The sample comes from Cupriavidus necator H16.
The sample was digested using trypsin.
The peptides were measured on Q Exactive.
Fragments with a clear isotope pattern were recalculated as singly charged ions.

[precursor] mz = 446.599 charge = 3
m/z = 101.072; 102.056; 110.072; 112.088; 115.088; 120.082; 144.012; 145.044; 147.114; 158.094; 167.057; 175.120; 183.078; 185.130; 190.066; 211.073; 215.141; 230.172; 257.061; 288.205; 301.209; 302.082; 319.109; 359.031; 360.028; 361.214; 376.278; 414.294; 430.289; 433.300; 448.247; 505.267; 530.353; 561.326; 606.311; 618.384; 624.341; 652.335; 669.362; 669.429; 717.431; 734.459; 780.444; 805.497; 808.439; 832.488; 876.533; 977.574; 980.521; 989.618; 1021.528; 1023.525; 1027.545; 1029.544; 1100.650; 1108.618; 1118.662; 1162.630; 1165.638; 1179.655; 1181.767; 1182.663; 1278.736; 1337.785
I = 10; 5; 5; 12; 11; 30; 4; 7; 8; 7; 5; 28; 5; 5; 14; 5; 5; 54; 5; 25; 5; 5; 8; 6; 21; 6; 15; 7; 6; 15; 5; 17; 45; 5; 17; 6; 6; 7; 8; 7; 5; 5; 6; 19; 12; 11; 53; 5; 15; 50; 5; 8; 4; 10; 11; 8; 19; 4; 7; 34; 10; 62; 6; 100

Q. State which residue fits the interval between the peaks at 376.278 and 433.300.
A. Between the peaks lies a gap of 57.022, matching glycine (G), for which the residue mass is 57.021.

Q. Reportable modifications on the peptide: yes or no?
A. Yes, the peptide carries a TMT 6/10/11-plex tag on the N-terminus and a TMT 6/10/11-plex tag on K8.

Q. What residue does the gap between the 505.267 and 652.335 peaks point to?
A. The gap amounts to 147.068; the matching residue is phenylalanine (F) at residue mass 147.068.

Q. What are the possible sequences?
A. (+229.16)-MSGFRPGK(+229.16) (confident, 99%)

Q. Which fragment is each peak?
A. 1337.785: parent, 230.172: cleaved tag, 530.353: y3, 120.082: imm(F), 505.267: b3, 376.278: y1, 433.300: y2, 808.439: b5, 112.088: imm(R-NH3), 652.335: b4, 669.429: y4-NH3, 361.214: b1, 624.341: a4, 780.444: a5, 448.247: b2, 977.574: y7

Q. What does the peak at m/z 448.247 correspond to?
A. The signal at m/z 448.247 is annotated b2: the first 2 residues (MS), charge 1+.